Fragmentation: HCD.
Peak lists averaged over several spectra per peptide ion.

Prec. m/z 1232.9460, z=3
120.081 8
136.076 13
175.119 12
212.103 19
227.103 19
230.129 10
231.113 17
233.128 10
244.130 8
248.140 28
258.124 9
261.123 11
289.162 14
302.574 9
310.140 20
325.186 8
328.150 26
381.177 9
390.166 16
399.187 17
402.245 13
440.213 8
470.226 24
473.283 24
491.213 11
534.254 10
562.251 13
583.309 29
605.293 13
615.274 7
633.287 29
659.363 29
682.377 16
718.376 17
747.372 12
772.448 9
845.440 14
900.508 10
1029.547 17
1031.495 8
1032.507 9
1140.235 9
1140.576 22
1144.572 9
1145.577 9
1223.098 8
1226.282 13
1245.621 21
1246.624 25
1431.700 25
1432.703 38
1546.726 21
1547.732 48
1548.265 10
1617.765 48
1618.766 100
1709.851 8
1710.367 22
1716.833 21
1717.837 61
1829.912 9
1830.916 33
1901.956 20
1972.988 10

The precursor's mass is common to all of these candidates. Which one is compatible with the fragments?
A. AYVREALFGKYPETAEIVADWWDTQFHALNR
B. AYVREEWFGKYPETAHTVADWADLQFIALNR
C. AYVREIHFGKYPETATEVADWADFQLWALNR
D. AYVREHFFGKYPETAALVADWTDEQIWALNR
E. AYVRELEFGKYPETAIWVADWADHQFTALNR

Answer: D
Totals of matched b and y ions: 4 for A, 4 for B, 7 for C, 15 for D and 5 for E.

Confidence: 99%
Annotated peaks: 120.081 -> imm. F, 136.076 -> imm. Y, 175.119 -> y1, 244.130 -> int. TAA, 289.162 -> y2, 310.140 -> int. PET-H2O, 328.150 -> int. PET, 390.166 -> int. YPE, 399.187 -> int. PETA, 402.245 -> y3, 470.226 -> int. PETAA, 473.283 -> y4, 491.213 -> int. YPET, 583.309 -> int. PETAAL, 659.363 -> y5, 772.448 -> y6, 900.508 -> y7, 1029.547 -> y8, 1032.507 -> b8-H2O, 1144.572 -> y9, 1145.577 -> y9 iso1, 1223.098 -> y21-NH3 2+, 1245.621 -> y10, 1246.624 -> y10 iso1, 1431.700 -> y11, 1432.703 -> y11 iso1, 1546.726 -> y12, 1617.765 -> y13, 1716.833 -> y14, 1829.912 -> y15